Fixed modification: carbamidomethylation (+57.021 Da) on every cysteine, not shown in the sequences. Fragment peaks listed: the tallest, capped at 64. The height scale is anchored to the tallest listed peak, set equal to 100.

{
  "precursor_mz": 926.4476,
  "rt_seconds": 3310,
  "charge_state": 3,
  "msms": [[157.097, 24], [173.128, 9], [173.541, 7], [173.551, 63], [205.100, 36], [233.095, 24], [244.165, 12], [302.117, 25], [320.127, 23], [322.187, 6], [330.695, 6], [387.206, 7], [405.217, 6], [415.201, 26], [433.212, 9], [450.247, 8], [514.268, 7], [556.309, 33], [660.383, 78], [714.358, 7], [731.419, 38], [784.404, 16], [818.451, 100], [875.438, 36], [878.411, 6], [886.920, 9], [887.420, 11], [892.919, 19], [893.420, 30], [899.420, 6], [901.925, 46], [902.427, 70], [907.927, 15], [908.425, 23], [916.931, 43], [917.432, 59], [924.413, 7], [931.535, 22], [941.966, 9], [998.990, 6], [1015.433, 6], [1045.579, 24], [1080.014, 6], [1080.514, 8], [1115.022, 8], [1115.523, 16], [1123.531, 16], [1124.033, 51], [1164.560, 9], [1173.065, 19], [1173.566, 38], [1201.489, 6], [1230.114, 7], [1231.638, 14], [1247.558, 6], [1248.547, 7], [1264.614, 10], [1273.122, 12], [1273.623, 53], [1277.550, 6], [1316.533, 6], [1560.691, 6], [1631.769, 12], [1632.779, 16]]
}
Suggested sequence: TMSIVSYNHLGNNDGQ[Deamidated]NLSAPLQFR
Confidence: 75%
Not ruled out: TMSIVSYNHLGNN[Deamidated]DGQNLSAPLQFR (confidence 10%); TMSIVSYNHLGN[Deamidated]NDGQNLSAPLQFR (confidence 5%)
These differ only in where the modification sits.
Source protein: Inositol-3-phosphate synthase 1 (Isyna1, Q9JHU9) | Observed mass: 2776.321 Da
Peak assignments (first sequence):
* 322.187 = y2
* 450.247 = y3
* 660.383 = y5
* 330.695 = y5 2+
* 731.419 = y6
* 818.451 = y7
* 931.535 = y8
* 1045.579 = y9
* 1231.638 = y11
* 1631.769 = y15
* 1080.014 = y19 2+
* 1123.531 = y20 2+
* 1173.065 = y21 2+
* 1273.122 = y23 2+
* 233.095 = b2
* 320.127 = b3
* 433.212 = b4
* 1115.022 = y20-NH3 2+
* 1264.614 = y23-NH3 2+
* 302.117 = b3-H2O
* 415.201 = b4-H2O
* 514.268 = b5-H2O
* 878.411 = b8-H2O
* 205.100 = a2
* 405.217 = a4
* 1080.514 = y19 2+ 13C
* 1115.523 = y20-NH3 2+ 13C
* 1173.566 = y21 2+ 13C
* 1632.779 = y15 13C

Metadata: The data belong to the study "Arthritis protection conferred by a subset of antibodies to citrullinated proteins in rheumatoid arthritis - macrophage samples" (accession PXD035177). The biological source of the sample is Mus musculus. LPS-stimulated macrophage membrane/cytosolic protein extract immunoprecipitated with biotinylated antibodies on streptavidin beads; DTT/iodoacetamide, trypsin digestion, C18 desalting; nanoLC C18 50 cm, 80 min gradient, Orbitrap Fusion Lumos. Enzyme used for proteolysis: trypsin. Peptides were fragmented with HCD and the spectra were recorded on Orbitrap Fusion Lumos.